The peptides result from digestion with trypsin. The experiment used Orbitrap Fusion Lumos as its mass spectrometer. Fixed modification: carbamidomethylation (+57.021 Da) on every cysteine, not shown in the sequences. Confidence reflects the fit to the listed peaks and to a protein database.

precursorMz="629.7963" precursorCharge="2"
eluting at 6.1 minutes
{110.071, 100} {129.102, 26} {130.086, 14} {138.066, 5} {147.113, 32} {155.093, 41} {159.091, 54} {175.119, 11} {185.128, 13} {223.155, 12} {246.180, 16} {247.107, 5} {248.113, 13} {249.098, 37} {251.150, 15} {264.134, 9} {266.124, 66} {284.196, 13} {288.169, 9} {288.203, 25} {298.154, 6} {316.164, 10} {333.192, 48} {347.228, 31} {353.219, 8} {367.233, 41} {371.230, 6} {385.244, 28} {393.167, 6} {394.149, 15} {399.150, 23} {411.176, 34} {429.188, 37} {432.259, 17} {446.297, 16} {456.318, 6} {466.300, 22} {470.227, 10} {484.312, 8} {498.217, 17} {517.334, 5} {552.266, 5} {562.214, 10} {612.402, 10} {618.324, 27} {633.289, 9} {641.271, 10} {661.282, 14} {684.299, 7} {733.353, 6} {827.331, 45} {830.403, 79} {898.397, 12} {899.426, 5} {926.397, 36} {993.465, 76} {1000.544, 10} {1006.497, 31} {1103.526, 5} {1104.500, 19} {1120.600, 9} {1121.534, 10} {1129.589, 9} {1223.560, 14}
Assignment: HQYPDGEVWK
Est. probability: 99%
Lower-ranked matches: none found
Monoisotopic mass: 1257.5778 Da
Precursor error: +0.2 ppm
Share of listed intensity explained: 62%
Cleavages seen: 8 of 9
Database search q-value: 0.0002
Order taken from the database: G6-E7
Marked peaks: 110.071 = Imm-H | 129.102 = y1-H2O | 130.086 = y1-NH3 | 147.113 = y1 | 159.091 = Imm-W | 248.113 = b2-H2O | 249.098 = b2-NH3 | 266.124 = b2 | 316.164 = y2-NH3 | 333.192 = y2 | 399.150 = internal PDGE | 411.176 = b3-H2O | 429.188 = b3 | 432.259 = y3 | 498.217 = internal PDGEV | 552.266 = y9-H2O++ | 618.324 = y5 | 641.271 = b5 | 684.299 = internal PDGEVW | 733.353 = y6 | 827.331 = b7 | 830.403 = y7 | 926.397 = b8 | 993.465 = y8 | 1104.500 = y9-NH3 | 1121.534 = y9